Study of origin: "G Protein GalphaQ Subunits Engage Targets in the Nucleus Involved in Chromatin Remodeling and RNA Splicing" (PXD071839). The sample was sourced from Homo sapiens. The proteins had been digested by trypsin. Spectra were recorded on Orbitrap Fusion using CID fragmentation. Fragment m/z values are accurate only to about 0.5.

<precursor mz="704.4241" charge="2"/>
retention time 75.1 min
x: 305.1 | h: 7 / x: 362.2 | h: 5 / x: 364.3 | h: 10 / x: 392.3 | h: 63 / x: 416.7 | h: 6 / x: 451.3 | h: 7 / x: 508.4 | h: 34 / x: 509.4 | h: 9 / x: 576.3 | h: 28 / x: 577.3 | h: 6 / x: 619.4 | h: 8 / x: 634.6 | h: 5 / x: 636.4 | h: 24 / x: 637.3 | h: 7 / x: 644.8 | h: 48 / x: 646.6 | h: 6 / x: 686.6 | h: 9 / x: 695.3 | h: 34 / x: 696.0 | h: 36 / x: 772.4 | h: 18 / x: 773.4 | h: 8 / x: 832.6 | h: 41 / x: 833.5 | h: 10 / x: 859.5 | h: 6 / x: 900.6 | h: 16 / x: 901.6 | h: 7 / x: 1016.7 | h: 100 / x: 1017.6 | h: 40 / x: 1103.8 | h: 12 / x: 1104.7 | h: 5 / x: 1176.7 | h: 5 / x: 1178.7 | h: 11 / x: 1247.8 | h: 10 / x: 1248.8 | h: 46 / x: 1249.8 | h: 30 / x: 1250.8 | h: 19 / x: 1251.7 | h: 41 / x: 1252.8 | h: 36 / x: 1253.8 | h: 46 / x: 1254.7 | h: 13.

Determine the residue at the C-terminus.
Lysine (K).

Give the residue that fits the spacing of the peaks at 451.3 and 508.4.
gap=57.1; residue=glycine (G); residue mass=57.0

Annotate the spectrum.
451.3: y(1) +K(+304.21); 508.4: y(2) +G; 636.4: y(3) +Q; 832.6: y(5) +PV; 416.7: y(5)^2; 1016.7: y(7) +PS; 392.3: b(1) +(+304.21)-S; 576.3: b(3) +PS; 772.4: b(5) +PV; 900.6: b(6) +Q; 619.4: y(3)-NH3; 364.3: a(1); 695.3: p-H2O^2; 509.4: y(2) iso1; 577.3: b(3) iso1; 637.3: y(3) iso1; 773.4: b(5) iso1; 833.5: y(5) iso1; 1017.6: y(7) iso1

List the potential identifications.
(+304.21)-SPSPVQGK(+304.21)
Confidence: very strong

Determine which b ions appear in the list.
b1, b3, b5 and b6.

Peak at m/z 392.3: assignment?
m/z 392.3 is labelled b(1), which refers to the first residue (S), charge 1+.